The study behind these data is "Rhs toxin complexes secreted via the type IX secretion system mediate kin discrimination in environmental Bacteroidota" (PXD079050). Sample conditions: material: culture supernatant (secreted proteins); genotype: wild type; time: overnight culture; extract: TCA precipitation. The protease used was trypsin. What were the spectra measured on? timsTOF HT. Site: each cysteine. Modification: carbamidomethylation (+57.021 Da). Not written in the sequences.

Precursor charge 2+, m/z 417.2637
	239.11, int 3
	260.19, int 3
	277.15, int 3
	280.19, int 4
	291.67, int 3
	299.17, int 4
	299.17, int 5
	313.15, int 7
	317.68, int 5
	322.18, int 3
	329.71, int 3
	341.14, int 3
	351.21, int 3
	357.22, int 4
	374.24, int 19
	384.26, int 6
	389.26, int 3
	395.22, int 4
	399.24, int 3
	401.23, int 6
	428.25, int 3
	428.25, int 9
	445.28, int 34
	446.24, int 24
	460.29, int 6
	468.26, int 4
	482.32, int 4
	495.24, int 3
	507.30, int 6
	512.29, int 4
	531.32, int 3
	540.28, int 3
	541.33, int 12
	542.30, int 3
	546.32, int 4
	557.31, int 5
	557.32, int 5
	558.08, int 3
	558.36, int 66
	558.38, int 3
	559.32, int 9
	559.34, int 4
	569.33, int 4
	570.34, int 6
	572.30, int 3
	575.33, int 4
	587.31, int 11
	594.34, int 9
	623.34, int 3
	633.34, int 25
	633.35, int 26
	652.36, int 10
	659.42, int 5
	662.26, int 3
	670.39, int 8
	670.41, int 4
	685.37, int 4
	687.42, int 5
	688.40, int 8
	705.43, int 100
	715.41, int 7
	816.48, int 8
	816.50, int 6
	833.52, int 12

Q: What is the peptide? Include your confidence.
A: KFLANLK
Probability: 0.99
Also possible: none in contention

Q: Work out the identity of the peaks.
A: {"374.24": "y3", "445.28": "y4", "558.36": "y5", "705.43": "y6", "389.26": "b3", "460.29": "b4", "687.42": "b6", "357.22": "y3-NH3", "428.25": "y4-NH3", "541.33": "y5-NH3", "688.40": "y6-NH3", "557.31": "b5-NH3", "670.39": "b6-NH3", "299.17": "internal LAN", "446.24": "internal FLAN"}